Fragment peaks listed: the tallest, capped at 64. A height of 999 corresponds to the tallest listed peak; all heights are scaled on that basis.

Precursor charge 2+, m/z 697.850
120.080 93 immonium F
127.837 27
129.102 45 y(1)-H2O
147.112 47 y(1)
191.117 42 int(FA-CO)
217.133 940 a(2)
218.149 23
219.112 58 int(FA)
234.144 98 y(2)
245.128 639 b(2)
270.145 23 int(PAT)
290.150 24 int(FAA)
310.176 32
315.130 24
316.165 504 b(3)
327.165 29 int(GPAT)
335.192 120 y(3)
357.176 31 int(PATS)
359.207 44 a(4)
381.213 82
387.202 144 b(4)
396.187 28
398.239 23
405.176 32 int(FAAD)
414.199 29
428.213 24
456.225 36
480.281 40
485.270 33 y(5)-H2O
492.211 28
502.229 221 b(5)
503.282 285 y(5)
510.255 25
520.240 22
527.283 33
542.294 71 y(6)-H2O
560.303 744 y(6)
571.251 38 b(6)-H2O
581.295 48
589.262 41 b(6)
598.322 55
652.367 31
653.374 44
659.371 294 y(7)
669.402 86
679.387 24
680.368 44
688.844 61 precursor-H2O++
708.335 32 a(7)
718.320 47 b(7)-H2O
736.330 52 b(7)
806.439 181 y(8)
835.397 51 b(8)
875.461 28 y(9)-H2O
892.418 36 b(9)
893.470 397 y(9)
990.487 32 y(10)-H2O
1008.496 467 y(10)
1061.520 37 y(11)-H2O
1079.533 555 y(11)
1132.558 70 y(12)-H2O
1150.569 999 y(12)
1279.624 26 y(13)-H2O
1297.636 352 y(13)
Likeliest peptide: PFAADSFVGPATSK
Estimated confidence: 99%
Close rivals: -
Modifications: none; Calculated mass: 1393.6878 Da; Observed mass: 1393.685 Da; Specificity: one end was not made by the enzyme

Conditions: Species listed for the study: Yarrowia lipolytica and Rhodotorula toruloides. Experimental condition: strain: IFO0880; material: cells; method: label-free data-dependent acquisition, Orbitrap Fusion Lumos. The protease here was trypsin. Fragmentation used: HCD.